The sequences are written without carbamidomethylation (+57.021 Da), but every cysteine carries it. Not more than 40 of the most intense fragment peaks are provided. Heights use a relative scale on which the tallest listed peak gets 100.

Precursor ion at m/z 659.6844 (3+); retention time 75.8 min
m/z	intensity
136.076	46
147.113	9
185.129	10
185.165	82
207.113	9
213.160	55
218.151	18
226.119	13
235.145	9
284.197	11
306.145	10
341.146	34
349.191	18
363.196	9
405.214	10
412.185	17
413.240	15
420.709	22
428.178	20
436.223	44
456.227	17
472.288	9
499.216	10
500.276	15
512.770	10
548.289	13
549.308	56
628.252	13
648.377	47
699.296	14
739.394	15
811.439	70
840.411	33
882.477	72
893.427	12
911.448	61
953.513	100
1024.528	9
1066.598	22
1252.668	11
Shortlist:
1. VIAESPQDAIAAYVISMAK [near certain, 99%]
PTMs: none
Elemental formula: C88H145N21O28S
Precursor error: +1.3 ppm
Explained intensity: 86%
Source protein: Phosphoenolpyruvate carboxylase (ppc, Q7MAX5)
Location: 459-477
Peak identities:
136.076	46	immonium Y
147.113	9	y1
185.129	10	int IA
185.165	82	a2
207.113	9	unassigned
213.160	55	b2
218.151	18	y2
226.119	13	int PQ
235.145	9	unassigned
284.197	11	b3
306.145	10	int AAY
341.146	34	int PQD
349.191	18	y3
363.196	9	unassigned
405.214	10	int AAYV
412.185	17	int PQDA
413.240	15	b4
420.709	22	unassigned
428.178	20	int SPQD
436.223	44	y4
456.227	17	unassigned
472.288	9	unassigned
499.216	10	unassigned
500.276	15	b5
512.770	10	unassigned
548.289	13	unassigned
549.308	56	y5
628.252	13	unassigned
648.377	47	y6
699.296	14	unassigned
739.394	15	y14++
811.439	70	y7
840.411	33	b8
882.477	72	y8
893.427	12	unassigned
911.448	61	b9
953.513	100	y9
1024.528	9	b10
1066.598	22	y10
1252.668	11	y12

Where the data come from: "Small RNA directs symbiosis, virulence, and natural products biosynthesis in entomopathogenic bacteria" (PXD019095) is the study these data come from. The sample was prepared from Photorhabdus laumondii. Protein cleavage by trypsin. The instrument used was Q Exactive.